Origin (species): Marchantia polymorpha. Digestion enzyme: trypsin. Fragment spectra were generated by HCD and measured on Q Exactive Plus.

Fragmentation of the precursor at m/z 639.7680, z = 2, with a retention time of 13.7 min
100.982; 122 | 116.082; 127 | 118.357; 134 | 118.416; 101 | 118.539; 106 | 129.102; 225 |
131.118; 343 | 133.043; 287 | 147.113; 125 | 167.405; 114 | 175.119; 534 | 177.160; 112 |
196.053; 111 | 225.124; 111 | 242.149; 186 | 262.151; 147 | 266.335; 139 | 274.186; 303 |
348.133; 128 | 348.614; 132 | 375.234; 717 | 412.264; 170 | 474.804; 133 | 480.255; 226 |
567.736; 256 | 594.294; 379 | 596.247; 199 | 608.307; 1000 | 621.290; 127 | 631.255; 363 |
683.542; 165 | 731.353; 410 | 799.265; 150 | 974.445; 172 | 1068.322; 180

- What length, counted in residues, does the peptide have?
  The peptide has 11 residues.

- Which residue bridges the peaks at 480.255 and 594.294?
  It works out to 114.039, which fits asparagine (N) (residue mass 114.043).

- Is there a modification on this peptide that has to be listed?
  Yes. Mods: carbamidomethylation on C3.

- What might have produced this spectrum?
  SGC[Carbamidomethyl]NEHNFASR (prob. 99%)

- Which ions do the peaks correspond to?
  175.119: y1, 731.353: y6, 594.294: y5, 631.255: p-NH3++, 133.043: immonium C(cam), 567.736: y9++, 480.255: y4, 596.247: y10++, 974.445: y8, 799.265: b7, 262.151: y2

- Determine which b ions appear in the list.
  b7.